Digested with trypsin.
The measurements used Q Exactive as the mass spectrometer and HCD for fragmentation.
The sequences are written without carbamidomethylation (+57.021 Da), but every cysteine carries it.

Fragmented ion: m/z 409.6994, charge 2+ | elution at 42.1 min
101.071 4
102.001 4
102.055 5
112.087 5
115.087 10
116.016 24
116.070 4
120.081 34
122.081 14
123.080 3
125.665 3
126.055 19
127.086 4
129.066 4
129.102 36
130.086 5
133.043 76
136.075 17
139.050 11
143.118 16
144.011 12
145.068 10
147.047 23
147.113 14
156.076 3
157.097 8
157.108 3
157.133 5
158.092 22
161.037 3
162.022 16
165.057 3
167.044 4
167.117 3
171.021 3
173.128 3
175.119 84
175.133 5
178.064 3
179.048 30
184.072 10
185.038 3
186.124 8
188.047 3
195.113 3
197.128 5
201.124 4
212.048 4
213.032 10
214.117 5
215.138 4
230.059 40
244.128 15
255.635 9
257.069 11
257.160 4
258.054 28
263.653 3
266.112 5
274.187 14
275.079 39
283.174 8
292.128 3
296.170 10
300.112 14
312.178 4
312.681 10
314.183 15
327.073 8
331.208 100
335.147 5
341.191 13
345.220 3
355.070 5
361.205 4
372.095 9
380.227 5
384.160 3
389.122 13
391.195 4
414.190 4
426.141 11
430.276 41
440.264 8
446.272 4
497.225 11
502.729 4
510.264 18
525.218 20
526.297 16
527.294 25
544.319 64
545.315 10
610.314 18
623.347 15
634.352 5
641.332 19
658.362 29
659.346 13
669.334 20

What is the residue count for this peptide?
7 residues in total.

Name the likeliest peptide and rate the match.
CNNVGVR - 0.99

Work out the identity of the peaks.
112.087 is imm(R-NH3) | 129.102 is internal VG-CO | 133.043 is a1 | 157.097 is internal VG | 157.108 is y1-H2O | 158.092 is y1-NH3 | 175.119 is y1 | 186.124 is internal NV-CO | 214.117 is internal NV | 257.069 is b2-H2O | 257.160 is y2-NH3 | 258.054 is b2-NH3 | 274.187 is y2 | 275.079 is b2 | 314.183 is y3-NH3 | 331.208 is y3 | 372.095 is b3-NH3 | 389.122 is b3 | 430.276 is y4 | 527.294 is y5-NH3 | 544.319 is y5 | 641.332 is y6-NH3 | 658.362 is y6